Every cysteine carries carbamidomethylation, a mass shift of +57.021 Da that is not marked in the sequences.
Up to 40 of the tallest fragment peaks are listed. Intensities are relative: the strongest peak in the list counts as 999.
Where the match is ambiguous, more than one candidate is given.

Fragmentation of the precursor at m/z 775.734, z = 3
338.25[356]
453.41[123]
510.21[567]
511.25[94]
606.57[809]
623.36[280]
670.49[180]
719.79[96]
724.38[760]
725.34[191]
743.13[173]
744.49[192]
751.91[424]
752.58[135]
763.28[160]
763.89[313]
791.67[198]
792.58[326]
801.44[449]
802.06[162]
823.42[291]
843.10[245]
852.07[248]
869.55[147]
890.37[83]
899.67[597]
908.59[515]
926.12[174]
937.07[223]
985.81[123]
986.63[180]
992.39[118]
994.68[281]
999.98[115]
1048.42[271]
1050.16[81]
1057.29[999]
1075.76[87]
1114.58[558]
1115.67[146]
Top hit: LVDFIRPDGTPQYVTIGDYR, 99%
Modifications: none | Share of listed intensity explained: 85% | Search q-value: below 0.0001 | Precursor neutral mass: 2324.180 Da | Stretches of unproven order: L1-V2, P7-P11, Y19-R20
Marked peaks: 1057.29 y18^2 | 606.57 y10^2 or b11^2 | 724.38 y6 | 899.67 b16-H2O^2 | 510.21 y4 | 1114.58 y9 | 908.59 b16^2 | 801.44 b14^2 | 751.91 b13^2 | 338.25 y2 | 792.58 b14-H2O^2 | 823.42 y7 | 994.68 b18^2 | 623.36 y5 | 852.07 b15^2 | 843.10 b15-H2O^2 | 937.07 b17^2 | 791.67 y14^2 | 744.49 b6 | 725.34 y6 isotope | 670.49 b12^2 | 986.63 y8 | 926.12 y16^2 | 743.13 y13^2 or b13-H2O^2 | 869.55 y15^2 | 1115.67 y9 isotope | 999.98 y17^2 | 511.25 y4 isotope

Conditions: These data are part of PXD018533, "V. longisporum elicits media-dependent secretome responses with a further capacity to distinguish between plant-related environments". Sampled organism(s): Verticillium longisporum. Sample details: strain: Vl43; material: culture supernatant (exoproteome); medium: simulated xylem medium; time: 4 days in test medium after 4 days pre-culture. Digestion: trypsin. Which instrument and fragmentation? LTQ Orbitrap Velos and CID. Fragments were measured at unit resolution, so match them within 0.5 m/z.